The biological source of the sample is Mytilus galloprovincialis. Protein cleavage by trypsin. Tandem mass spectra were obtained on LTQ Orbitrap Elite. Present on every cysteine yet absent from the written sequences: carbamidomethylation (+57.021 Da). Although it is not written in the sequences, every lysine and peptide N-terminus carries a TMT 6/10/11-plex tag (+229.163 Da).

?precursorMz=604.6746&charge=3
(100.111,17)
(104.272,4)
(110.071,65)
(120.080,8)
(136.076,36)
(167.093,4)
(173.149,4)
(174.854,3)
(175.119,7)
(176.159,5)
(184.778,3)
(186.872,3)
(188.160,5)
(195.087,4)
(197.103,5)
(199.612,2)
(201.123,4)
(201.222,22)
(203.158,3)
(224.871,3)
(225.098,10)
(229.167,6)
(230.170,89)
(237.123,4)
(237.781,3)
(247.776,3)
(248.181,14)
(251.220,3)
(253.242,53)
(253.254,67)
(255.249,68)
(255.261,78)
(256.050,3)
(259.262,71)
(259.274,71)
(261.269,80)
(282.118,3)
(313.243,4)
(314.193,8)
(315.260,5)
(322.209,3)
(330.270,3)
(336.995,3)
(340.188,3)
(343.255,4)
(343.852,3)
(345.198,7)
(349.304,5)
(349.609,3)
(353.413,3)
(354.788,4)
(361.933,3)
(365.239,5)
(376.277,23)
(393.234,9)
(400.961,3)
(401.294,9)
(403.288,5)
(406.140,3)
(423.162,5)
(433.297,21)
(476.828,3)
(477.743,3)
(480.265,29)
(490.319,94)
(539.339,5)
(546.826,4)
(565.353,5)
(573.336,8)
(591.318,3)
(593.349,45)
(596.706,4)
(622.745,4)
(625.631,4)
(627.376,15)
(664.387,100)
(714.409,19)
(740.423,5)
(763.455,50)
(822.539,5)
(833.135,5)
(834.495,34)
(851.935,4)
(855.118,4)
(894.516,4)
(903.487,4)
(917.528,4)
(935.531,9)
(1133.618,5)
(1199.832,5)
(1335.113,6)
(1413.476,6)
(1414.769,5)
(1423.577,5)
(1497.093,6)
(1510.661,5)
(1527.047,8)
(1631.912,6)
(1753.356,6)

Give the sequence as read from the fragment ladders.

Precursor m/z 604.6746 at 3+ works out to 1811.002 Da neutral mass.

y fragments, read from the C-terminus, starting with one water and one proton (19.018):
y1 376.277: +357.259 = K(+229.16)
y2 433.297: +57.020 = G
y3 490.319: +57.022 = G
y4 627.376: +137.057 = H
y5 714.409: +87.033 = S
From the final y ion to the full peptide (MH+): 1097.60 = a gap of unknown composition

b ladder, read from the N-terminal end, beginning with a proton (1.007):
b1 393.234: +392.227 = Y with the terminal +229.16
b2 480.265: +87.031 = S
b3 593.349: +113.084 = L/I
b4 664.387: +71.038 = A
b5 763.455: +99.068 = V
b6 834.495: +71.040 = A
b7 935.531: +101.036 = T

The complement of y 714.409 lies 163.08 from b 935.531: Y

Record: peptide YSIAVATYSHGGK, matched; mass 1810.998 Da, calculated. The ladders do not distinguish L from I.

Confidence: 0.99
Fragment annotation: 376.277 (y1 +K), 433.297 (y2 +G), 490.319 (y3 +G), 627.376 (y4 +H), 314.193 (y4^2), 714.409 (y5 +S), 393.234 (b1 +Y), 480.265 (b2 +S), 593.349 (b3 +I), 664.387 (b4 +A), 763.455 (b5 +V), 834.495 (b6 +A), 935.531 (b7 +T), 917.528 (b7-H2O), 365.239 (a1), 565.353 (a3), 282.118 (SHG internal), 110.071 (imm(H)), 136.076 (imm(Y)), 230.170 (intact tag)